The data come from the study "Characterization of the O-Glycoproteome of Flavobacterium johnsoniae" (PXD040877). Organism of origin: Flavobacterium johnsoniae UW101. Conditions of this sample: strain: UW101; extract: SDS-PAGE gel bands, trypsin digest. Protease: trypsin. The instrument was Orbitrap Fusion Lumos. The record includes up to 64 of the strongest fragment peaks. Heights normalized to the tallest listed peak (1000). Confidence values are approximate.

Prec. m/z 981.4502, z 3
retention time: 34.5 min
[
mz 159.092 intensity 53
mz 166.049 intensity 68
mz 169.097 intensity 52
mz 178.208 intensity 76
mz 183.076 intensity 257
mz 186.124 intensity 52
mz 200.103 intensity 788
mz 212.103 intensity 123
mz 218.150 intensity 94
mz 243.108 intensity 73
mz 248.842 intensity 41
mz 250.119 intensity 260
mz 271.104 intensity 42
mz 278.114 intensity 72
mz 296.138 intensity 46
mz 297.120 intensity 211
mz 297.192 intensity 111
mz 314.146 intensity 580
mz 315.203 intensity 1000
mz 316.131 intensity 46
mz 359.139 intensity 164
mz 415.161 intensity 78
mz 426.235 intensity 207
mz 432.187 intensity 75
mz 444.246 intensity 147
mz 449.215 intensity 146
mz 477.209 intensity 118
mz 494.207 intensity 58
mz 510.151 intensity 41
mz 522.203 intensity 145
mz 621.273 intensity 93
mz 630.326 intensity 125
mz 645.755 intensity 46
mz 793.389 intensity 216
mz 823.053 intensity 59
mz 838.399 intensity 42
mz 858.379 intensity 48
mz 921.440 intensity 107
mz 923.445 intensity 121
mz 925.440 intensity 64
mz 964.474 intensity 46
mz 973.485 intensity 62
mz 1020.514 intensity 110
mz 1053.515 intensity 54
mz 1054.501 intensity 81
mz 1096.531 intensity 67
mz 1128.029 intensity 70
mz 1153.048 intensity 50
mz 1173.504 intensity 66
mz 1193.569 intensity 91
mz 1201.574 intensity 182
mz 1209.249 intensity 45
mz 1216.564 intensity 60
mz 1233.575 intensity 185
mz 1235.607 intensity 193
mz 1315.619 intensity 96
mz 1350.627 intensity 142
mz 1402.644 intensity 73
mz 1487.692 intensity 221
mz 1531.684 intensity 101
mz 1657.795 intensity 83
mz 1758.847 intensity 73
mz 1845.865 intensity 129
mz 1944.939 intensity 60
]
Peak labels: 315.203 (y3), 200.103 (b2), 314.146 (b3), 250.119 (internal NY-CO), 183.076 (b2-NH3), 1487.692 (y12), 793.389 (y6), 297.120 (b3-NH3), 426.235 (y4-H2O), 1235.607 (y10), 1233.575 (y21^2), 1201.574 (y21-CH4SO^2), 359.139 (internal PNM(ox)), 444.246 (y4), 449.215 (a4), 522.203 (internal YPNM(ox)), 1350.627 (y11), 1845.865 (y16), 630.326 (y5), 212.103 (internal PN), 923.445 (y16^2), 477.209 (b4), 297.192 (y3-H2O), 1020.514 (y8), 921.440 (y7), 218.150 (y2), 621.273 (internal PNM(ox)YV), 1657.795 (y14), 1054.501 (y18^2), 243.108 (internal QN), 1758.847 (y15), 278.114 (internal NY), 1128.029 (y19^2), 1944.939 (y17), 159.092 (imm(W)), 169.097 (internal PA), 296.138 (b3-H2O), 316.131 (internal WE)
Sequence: AQNYPNM(ox)YVSTGLHDSQVQYWEPAK - 99%
Modified residues: oxidation on M7
Molecular formula: C131H188N34O42S
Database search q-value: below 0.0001
Source protein: Proline-specific endopeptidase (Fjoh_2556, A5FGU1)
Protein positions: 609-633